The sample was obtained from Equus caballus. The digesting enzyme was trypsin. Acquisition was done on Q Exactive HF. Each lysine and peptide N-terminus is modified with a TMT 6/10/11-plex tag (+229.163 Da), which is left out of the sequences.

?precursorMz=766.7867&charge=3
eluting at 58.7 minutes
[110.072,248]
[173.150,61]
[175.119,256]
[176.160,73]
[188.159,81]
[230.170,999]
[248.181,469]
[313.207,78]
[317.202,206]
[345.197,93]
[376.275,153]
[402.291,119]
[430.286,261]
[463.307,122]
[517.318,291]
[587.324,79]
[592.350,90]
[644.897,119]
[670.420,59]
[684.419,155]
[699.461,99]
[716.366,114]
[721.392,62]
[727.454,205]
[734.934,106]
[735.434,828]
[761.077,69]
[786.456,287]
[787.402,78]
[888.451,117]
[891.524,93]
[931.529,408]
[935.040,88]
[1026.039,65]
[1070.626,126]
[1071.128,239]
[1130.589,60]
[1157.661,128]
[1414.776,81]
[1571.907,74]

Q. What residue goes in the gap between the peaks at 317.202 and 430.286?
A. The residue matching the gap of 113.084 is leucine or isoleucine (L/I), residue mass 113.084.

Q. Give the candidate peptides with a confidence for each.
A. SISPLPGEKPLEESK (firm, 99%)

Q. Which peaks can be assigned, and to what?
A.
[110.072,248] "unassigned"
[173.150,61] "unassigned"
[175.119,256] "unassigned"
[176.160,73] "unassigned"
[188.159,81] "unassigned"
[230.170,999] "cleaved tag"
[248.181,469] "unassigned"
[313.207,78] "unassigned"
[317.202,206] "b1"
[345.197,93] "unassigned"
[376.275,153] "y1"
[402.291,119] "a2"
[430.286,261] "b2"
[463.307,122] "y2"
[517.318,291] "b3"
[587.324,79] "unassigned"
[592.350,90] "y3"
[644.897,119] "y7++"
[670.420,59] "unassigned"
[684.419,155] "b9++"
[699.461,99] "a5"
[716.366,114] "unassigned"
[721.392,62] "y4"
[727.454,205] "b5"
[734.934,106] "unassigned"
[735.434,828] "unassigned"
[761.077,69] "unassigned"
[786.456,287] "y10++"
[787.402,78] "unassigned"
[888.451,117] "unassigned"
[891.524,93] "y12++"
[931.529,408] "y6"
[935.040,88] "y13++"
[1026.039,65] "unassigned"
[1070.626,126] "unassigned"
[1071.128,239] "unassigned"
[1130.589,60] "unassigned"
[1157.661,128] "unassigned"
[1414.776,81] "unassigned"
[1571.907,74] "y10"

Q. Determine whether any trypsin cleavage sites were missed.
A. It has none.

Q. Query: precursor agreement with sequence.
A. Error -3.0 ppm vs. calculated m/z 766.7890.

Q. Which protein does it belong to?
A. Cardiomyopathy-associated protein 5 (CMYA5, A0A3Q2HGQ7), residues 2414 to 2428.

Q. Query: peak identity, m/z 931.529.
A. m/z 931.529 is identified as y6, representing the last 6 residues (PLEESK), charge 1+.